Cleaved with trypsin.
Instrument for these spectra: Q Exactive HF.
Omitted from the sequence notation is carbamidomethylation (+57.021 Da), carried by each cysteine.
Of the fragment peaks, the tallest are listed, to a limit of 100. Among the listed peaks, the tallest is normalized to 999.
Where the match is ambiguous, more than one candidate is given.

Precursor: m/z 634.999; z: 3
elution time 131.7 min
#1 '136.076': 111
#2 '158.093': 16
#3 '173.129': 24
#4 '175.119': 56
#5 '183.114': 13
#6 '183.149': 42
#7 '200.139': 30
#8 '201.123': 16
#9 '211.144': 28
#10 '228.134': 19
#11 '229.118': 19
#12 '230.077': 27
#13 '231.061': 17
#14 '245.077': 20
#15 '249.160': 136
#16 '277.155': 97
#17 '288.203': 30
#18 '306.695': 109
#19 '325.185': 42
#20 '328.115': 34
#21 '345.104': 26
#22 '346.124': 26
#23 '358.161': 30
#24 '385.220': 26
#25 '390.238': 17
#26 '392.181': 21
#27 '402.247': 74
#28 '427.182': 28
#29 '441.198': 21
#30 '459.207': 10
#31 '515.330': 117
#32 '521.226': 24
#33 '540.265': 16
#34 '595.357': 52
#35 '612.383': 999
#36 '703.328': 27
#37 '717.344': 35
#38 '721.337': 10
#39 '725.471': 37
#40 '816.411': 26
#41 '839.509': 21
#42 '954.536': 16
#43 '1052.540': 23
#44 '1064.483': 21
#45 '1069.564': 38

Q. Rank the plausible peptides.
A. LYIDETVN[Deamidated]DNIPLNLR
Est. probability: 98%
Competing matches: none

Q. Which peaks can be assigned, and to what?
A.
136.076 immonium Y
158.093 y1-NH3
173.129 int TV-CO
175.119 y1
183.114 int TV-H2O
183.149 int IP-CO
200.139 int NI-CO
201.123 int TV
211.144 int IP
228.134 int NI
229.118 int ID
230.077 int DN
231.061 int N[Deamidated]D
245.077 int DE
249.160 a2
277.155 b2
288.203 y2
306.695 y5^2+
325.185 int NIP
328.115 int DET-H2O
345.104 int N[Deamidated]DN
346.124 int DET
358.161 int IDE
385.220 y3-NH3
390.238 b3
392.181 int YID
402.247 y3
459.207 int IDET
515.330 y4
521.226 int YIDE
595.357 y5-NH3
612.383 y5
717.344 b6-H2O
725.471 y6
816.411 b7-H2O
839.509 y7
954.536 y8
1052.540 y9-NH3
1064.483 b9
1069.564 y9

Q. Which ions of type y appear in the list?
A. y1, y2, y3, y4, y5, y6, y7, y8 and y9.

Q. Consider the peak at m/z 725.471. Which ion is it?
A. m/z 725.471 is identified as y6, representing the last 6 residues (IPLNLR), charge 1+.

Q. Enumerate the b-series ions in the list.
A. b2, b3 and b9.